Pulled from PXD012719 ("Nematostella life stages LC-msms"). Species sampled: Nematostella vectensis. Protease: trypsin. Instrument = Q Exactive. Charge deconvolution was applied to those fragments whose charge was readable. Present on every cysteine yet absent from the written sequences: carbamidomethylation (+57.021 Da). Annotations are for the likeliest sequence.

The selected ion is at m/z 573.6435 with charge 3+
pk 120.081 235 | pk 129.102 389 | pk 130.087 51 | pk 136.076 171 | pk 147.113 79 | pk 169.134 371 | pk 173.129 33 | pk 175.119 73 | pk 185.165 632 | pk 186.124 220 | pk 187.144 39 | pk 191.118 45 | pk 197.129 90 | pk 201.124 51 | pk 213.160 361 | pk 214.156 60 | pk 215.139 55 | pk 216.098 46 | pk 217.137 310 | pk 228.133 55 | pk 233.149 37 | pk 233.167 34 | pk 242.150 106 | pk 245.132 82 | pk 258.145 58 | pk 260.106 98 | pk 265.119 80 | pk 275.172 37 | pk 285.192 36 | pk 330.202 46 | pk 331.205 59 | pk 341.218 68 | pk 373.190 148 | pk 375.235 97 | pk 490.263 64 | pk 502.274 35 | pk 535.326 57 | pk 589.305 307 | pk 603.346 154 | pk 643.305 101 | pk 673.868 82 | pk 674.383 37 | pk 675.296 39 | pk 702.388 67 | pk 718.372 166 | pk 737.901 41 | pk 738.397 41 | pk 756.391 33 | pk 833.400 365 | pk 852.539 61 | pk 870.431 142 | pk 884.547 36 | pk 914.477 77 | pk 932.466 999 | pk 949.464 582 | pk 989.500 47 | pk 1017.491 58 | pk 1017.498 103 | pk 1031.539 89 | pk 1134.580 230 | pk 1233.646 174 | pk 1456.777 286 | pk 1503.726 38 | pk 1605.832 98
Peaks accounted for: 147.113 [y1 +K], 275.172 [y2 +Q], 535.326 [y4 +FL], 949.464 [y8], 1134.580 [y10 +GK], 1233.646 [y11 +V], 673.868 [y12²⁺ +L], 737.901 [y13²⁺ +Q], 1605.832 [y14 +M], 245.132 [b2 +IM], 373.190 [b3 +Q], 129.102 [y1-H2O], 130.087 [y1-NH3], 258.145 [y2-NH3], 1456.777 [y13-H2O], 217.137 [a2], 285.192 [int(VGK)], 341.218 [int(QLV)], 675.296 [int(PSDDFL)], 120.081 [immonium F], 738.397 [y13²⁺+i]
Potential peptides:
  IMQLVGKPSDDFLQK - confident
Modified residues: none
Calculated mass: 1717.9073 Da
Mass error: +0.8 ppm
Explained intensity: 35%
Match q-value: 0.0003